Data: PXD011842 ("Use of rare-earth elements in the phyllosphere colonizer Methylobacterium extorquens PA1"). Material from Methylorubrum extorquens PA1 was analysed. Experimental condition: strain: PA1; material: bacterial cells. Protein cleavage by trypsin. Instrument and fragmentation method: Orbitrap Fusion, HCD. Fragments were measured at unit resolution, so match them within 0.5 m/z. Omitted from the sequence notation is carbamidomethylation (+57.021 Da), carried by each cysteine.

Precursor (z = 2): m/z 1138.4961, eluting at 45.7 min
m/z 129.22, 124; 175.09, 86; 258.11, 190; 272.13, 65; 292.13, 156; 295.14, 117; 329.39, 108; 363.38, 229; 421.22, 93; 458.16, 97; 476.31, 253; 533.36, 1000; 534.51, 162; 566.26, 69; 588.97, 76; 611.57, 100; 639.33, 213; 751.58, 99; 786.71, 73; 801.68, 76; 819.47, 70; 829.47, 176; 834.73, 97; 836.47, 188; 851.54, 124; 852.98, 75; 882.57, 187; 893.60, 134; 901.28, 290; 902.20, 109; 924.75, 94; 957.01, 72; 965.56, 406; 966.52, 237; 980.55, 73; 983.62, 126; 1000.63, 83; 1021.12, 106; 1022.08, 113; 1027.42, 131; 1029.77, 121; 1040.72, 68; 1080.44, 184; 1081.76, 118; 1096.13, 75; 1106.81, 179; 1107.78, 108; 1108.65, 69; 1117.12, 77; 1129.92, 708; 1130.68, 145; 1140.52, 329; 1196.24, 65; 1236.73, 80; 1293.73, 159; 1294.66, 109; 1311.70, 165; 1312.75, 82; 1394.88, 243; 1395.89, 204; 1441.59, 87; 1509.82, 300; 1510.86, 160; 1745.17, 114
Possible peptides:
1. SMQEYKDTGGVDEGMDGISTR: 99%
PTMs: none | Theoretical neutral mass: 2274.9733 Da | Precursor mass error: +1.9 ppm | Matched intensity: 57% | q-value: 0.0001 | Protein match: PrkA family serine protein kinase (BK022_07615, A0A1S1P685) | Protein's organism: Methylorubrum extorquens | Residues the ladder does not order: S1-M2, Q3-Y5, G10-V11, G14-D16, G17-I18, S19-T20
Ion assignments: y1+ at 175.09, b3-H2O+ at 329.39, y3+ at 363.38, b4-H2O+ at 458.16, b4+ or y4+ at 476.31, y5+ at 533.36, y5+ 13C at 534.51, b5+ at 639.33, y8+ at 836.47, b7+ at 882.57, y17++ or b17++ at 901.28, y9+ at 965.56, b8+ at 983.62, y19++ at 1029.77, b9+ at 1040.72, y10+ at 1080.44, p-H2O++ at 1129.92, y12+ at 1236.73, y13+ at 1293.73, b12+ at 1311.70, b12+ 13C at 1312.75, y14+ at 1394.88, y14+ 13C at 1395.89, y15+ at 1509.82, y15+ 13C at 1510.86